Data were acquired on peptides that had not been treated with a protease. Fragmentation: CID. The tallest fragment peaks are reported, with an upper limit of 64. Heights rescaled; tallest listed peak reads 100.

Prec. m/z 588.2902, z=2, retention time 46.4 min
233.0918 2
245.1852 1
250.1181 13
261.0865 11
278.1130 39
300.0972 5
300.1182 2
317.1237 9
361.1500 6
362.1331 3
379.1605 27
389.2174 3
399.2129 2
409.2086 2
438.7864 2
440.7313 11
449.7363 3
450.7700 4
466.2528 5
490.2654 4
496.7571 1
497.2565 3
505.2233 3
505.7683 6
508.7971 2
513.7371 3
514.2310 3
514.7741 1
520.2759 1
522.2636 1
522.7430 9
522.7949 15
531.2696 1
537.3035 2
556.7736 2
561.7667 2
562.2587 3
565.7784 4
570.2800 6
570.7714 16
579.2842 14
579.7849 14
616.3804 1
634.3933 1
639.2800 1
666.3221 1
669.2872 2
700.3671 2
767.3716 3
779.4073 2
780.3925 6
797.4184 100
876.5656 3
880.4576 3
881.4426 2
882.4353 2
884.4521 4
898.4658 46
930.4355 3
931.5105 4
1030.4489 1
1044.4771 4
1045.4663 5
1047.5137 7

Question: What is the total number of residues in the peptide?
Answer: 9 amino acid residues.

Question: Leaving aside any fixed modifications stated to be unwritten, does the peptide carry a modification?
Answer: Modifications to report: none.

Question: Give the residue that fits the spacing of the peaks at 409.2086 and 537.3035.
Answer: It works out to 128.0949, which fits lysine (K) (residue mass 128.0950).

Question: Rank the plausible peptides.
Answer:
1. NYTPYKYNL | 0.99

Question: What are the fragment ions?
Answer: 797.4184 is y6, 898.4658 is y7, 278.1130 is b2, 379.1605 is b3, 579.7849 is precursor-18^2+ iso1, 579.2842 is precursor-18^2+, 250.1181 is a2, 261.0865 is b2-17, 440.7313 is y7-18^2+, 522.7430 is b8^2+, 361.1500 is b3-18, 780.3925 is y6-17, 490.2654 is int TPYK, 1044.4771 is b8, 449.7363 is y7^2+, 514.2310 is b8-17^2+, 513.7371 is b8-18^2+, 389.2174 is int PYK, 767.3716 is b6, 930.4355 is b7, 880.4576 is y7-18, 362.1331 is b3-17, 399.2129 is y6^2+, 881.4426 is y7-17, 409.2086 is y3, 700.3671 is y5, 537.3035 is y4, 639.2800 is b5, 666.3221 is int PYKYN, 520.2759 is y4-17, 531.2696 is y8^2+, 522.2636 is y8-18^2+